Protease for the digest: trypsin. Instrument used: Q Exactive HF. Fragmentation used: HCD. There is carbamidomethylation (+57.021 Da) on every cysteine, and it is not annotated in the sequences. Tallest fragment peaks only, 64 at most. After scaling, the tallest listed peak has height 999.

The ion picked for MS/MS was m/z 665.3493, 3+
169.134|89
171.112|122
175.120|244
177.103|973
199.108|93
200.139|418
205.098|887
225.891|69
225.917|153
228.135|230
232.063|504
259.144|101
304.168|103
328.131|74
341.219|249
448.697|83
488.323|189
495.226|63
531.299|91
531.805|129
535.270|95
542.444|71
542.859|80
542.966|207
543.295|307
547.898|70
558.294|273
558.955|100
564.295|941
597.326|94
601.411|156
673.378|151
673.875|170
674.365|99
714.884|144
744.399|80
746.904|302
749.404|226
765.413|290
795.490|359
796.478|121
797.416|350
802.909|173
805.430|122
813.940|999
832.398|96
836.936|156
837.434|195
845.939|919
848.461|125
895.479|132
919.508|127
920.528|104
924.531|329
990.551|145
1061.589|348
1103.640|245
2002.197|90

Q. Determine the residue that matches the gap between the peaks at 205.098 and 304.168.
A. Between the peaks lies a gap of 99.070, matching valine (V), for which the residue mass is 99.068.

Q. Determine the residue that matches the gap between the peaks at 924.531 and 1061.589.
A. A difference of 137.058 is observed; it matches histidine (H), residue mass 137.059.

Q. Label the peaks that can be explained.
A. 175.120: y1 | 488.323: y4 | 601.411: y5 | 795.490: y7 | 924.531: y8 | 1061.589: y9 | 531.299: y9²⁺ | 673.378: y12²⁺ | 797.416: y14²⁺ | 845.939: y15²⁺ | 564.295: y15³⁺ | 895.479: y16²⁺ | 205.098: b2 | 304.168: b3 | 765.413: y14-CH4SO²⁺ | 813.940: y15-CH4SO²⁺ | 836.936: y15-H2O²⁺ | 837.434: y15-NH3²⁺ | 177.103: a2 | 171.112: PT-CO internal | 199.108: PT internal | 200.139: NL-CO internal | 228.135: NL internal | 673.875: y12²⁺+i

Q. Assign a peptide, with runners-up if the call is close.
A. GFVPTM(ox)GNLHEGHLTLVR
P(correct): 99%